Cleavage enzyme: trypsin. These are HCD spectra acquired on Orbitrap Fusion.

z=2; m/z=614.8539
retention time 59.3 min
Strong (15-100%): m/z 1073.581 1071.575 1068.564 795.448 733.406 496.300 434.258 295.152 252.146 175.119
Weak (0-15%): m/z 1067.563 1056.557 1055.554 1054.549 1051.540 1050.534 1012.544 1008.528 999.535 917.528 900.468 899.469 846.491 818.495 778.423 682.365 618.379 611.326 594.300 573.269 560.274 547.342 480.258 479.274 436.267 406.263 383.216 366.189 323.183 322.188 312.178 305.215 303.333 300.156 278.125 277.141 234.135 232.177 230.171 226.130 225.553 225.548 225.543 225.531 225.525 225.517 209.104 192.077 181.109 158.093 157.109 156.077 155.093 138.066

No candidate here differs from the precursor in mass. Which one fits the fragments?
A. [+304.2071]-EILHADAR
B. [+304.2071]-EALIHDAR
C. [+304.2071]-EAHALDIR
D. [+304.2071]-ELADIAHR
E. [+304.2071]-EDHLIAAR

It's D: [+304.2071]-ELADIAHR.

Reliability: 99%
Peak annotations: 496.300 (y4), 175.119 (y1), 733.406 (b4), 295.152 (y2-NH3), 434.258 (b1), 795.448 (y7), 312.178 (y2), 209.104 (internal AH), 846.491 (b5), 383.216 (y3), 917.528 (b6), 479.274 (y4-NH3), 158.093 (y1-NH3), 547.342 (b2), 366.189 (y3-NH3), 618.379 (b3), 300.156 (internal LAD), 594.300 (y5-NH3), 322.188 (internal IAH), 611.326 (y5), 305.215 (intact tag), 406.263 (a1), 682.365 (y6), 181.109 (internal AH-CO), 157.109 (y1-H2O), 818.495 (a5), 778.423 (y7-NH3)